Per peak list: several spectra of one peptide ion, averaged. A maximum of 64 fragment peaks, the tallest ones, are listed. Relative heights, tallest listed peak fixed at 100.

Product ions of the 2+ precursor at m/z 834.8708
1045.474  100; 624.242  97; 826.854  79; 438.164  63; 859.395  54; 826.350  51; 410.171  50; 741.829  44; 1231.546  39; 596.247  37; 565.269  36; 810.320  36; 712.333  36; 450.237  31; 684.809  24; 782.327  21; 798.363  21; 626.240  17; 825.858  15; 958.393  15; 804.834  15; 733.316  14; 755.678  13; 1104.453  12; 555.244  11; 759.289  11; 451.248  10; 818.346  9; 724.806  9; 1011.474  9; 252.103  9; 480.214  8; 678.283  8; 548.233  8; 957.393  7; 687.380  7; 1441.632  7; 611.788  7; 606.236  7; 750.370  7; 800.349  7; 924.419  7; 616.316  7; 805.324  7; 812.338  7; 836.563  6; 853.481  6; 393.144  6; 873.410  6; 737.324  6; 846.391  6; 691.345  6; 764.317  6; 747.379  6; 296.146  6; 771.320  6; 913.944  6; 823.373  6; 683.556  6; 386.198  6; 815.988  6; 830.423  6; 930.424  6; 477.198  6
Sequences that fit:
1. ADNHWWFFDQFR [99%]
PTMs: none | Chemical formula: C81H97N21O19 | Monoisotopic mass: 1667.7270 Da | Share of listed intensity explained: 73% | Stretches of unproven order: A1-D2, Q10-R12
Fragment assignments:
252.103	int. NH
410.171	a4
438.164	b4
450.237	y3
451.248	y3 iso1
548.233	y4-NH3
565.269	y4
596.247	a5
606.236	b5-H2O
624.242	b5
684.809	y9^2
712.333	y5
733.316	y10-NH3^2
741.829	y10^2
782.327	a6
810.320	b6
825.858	precursor-H2O^2
826.350	precursor-NH3^2
826.854	precursor-NH3^2 iso1
859.395	y6
957.393	b7
1045.474	y7
1104.453	b8
1231.546	y8

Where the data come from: Sample species: Zea mays. Note that fragmentation was by CID.